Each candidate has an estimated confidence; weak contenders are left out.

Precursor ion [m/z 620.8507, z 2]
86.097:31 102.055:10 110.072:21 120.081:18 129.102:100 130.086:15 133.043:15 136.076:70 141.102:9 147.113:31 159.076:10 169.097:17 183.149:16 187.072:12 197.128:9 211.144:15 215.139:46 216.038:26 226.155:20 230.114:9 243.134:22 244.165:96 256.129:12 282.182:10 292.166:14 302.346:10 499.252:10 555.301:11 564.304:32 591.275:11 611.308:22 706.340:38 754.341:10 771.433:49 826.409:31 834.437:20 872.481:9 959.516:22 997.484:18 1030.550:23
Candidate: LPASTPALAASNK [99%]
Precursor error: +3.7 ppm
Share of listed intensity explained: 39%
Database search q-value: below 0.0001
Stretches of unproven order: P6-N12
Interpreted peaks: y1 at 147.113; y8 at 771.433; y9 at 872.481; y10 at 959.516; y11 at 1030.550; y12(2+) at 564.304; b2 at 211.144; b3 at 282.182; y1-18 at 129.102; y1-17 at 130.086; y12-18(2+) at 555.301; a2 at 183.149; int. AAS at 230.114; int. PAS at 256.129; imm(L/I) at 86.097

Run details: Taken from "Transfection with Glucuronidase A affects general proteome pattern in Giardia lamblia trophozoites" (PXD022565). The sample under study is from Giardia duodenalis assemblage B. Recorded for this sample: strain: WBC6; material: trophozoites; genotype: wild type (untransfected); medium: modified TYI-S-33. The protease used was trypsin. Instrument = Q Exactive HF; fragmentation = HCD.